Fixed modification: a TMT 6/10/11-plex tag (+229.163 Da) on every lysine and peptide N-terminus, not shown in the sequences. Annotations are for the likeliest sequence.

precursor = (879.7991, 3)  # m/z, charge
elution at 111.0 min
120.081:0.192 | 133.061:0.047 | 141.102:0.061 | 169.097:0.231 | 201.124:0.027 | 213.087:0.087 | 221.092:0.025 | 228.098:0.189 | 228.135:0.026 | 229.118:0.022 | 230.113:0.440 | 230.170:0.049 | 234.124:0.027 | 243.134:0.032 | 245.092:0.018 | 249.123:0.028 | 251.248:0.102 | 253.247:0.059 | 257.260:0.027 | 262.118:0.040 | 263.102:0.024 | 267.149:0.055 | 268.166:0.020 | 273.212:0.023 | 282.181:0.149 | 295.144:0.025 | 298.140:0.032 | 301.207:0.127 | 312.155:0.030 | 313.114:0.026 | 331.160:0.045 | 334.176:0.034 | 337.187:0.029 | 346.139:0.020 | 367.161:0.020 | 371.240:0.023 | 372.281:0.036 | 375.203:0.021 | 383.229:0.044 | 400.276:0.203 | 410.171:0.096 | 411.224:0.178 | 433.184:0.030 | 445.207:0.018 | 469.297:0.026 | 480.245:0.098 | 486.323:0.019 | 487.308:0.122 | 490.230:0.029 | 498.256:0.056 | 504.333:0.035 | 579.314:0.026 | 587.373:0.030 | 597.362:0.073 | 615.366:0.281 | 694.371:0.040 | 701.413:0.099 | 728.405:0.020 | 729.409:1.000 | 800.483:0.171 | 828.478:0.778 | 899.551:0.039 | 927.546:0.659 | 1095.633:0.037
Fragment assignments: y1+ +N (133.06); y2+ +P (230.11); y3+ +T (331.16); b1+ +A (301.21); b2+ +V (400.28); b3+ +S (487.31); b4+ +Q (615.37); b5+ +N (729.41); b6+ +V (828.48); b7+ +V (927.55); b9+ +PA (1095.63); y2-NH3+ (213.09); b3-H2O+ (469.30); b4-H2O+ (597.36); a1+ (273.21); a2+ (372.28); a4+ (587.37); a5+ (701.41); a6+ (800.48); a7+ (899.55); internal PA-CO (141.10); internal PA (169.10); internal DL-CO (201.12); internal LN (228.14); internal DL (229.12); internal NF-CO (234.12); internal LE (243.13); internal FT (249.12); internal NF (262.12); internal FD (263.10); internal FF-CO (267.15); internal VPA (268.17); internal PAL (282.18); internal FF (295.14); internal SVF (334.18); internal LNF (375.20); internal FFD (410.17); internal PALE (411.22); internal FDLN (490.23); internal PALES (498.26); imm. F (120.08); cleaved tag (230.17)
Best match: AVSQNVVPALESVFFDLNFTPN [confident]
Modified residues: only the fixed ones
Chemical formula: C119[13C]4H186N27[15N]O36
Calculated mass: 2636.3689 Da
Precursor error: +2.5 ppm
Explained intensity: 86%
Bonds covered: 11 of 21
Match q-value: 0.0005
Cleavage: one end was not made by the enzyme

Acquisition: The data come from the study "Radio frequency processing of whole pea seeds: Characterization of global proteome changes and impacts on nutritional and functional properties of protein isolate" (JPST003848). The sample was sourced from Lathyrus oleraceus subsp. oleraceus. Conditions of this sample: material: seed protein isolate. Enzyme used for proteolysis: trypsin. Mass spectrometer: Q Exactive.